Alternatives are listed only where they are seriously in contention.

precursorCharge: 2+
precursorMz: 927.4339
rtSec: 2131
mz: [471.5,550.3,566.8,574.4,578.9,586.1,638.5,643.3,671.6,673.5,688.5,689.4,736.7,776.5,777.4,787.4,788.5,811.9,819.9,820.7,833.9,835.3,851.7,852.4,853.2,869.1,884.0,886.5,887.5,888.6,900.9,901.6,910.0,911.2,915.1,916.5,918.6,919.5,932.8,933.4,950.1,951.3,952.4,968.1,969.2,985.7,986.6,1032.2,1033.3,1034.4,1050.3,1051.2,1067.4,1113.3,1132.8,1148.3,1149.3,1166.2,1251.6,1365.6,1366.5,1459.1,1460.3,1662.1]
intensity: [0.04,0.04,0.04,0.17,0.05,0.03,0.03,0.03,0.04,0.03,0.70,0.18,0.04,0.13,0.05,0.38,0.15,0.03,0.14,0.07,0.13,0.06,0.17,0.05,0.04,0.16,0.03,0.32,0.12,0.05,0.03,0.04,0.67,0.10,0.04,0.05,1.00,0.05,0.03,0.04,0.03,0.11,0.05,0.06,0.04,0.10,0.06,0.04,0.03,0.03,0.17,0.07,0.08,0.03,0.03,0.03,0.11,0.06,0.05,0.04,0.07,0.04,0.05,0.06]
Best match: QSSGENC(triox)DVVVNTLGKR
Match probability: 0.90
PTMs: trioxidation on C7
Elemental formula: C72H124N24O31S
Theoretical neutral mass: 1852.8585 Da
Precursor error: -2.8 ppm
Intensity explained: 60%
Protein: Polymeric immunoglobulin receptor (PIGR, P01833)
Organism: Homo sapiens
Residues whose order the peaks leave open: Q1-S2, G4-E5, C7-D8, T13-R17
Annotated peaks:
* 574.4 = y5
* 688.5 = y6
* 787.4 = y7
* 886.5 = y8
* 985.7 = y9
* 1251.6 = y11
* 1365.6 = y12
* 776.5 = y14++
* 819.9 = y15++
* 869.1 = b8
* 1067.4 = b10
* 951.3 = b9-NH3
* 1050.3 = b10-NH3
* 918.6 = prec-H2O++
* 689.4 = y6 isotope
* 788.5 = y7 isotope
* 887.5 = y8 isotope
* 952.4 = b9-NH3 isotope
* 986.6 = y9 isotope
* 1051.2 = b10-NH3 isotope

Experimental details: Sample source (organism): Homo sapiens. Experimental condition: run type: fraction series; strain: OECM-1 and SCC4 cell lysate (mixed); material: antigens immunoprecipitated with salivary IgA; treatment: pull-down with pooled salivary IgA (peptide M beads); extract: SDS-PAGE in-gel tryptic digest; fraction: gel slice 04. Peptides were generated by digestion with trypsin. Spectra were acquired by CID fragmentation; the instrument was LTQ Orbitrap XL. Low-resolution MS/MS; allow 0.5 m/z on fragment masses.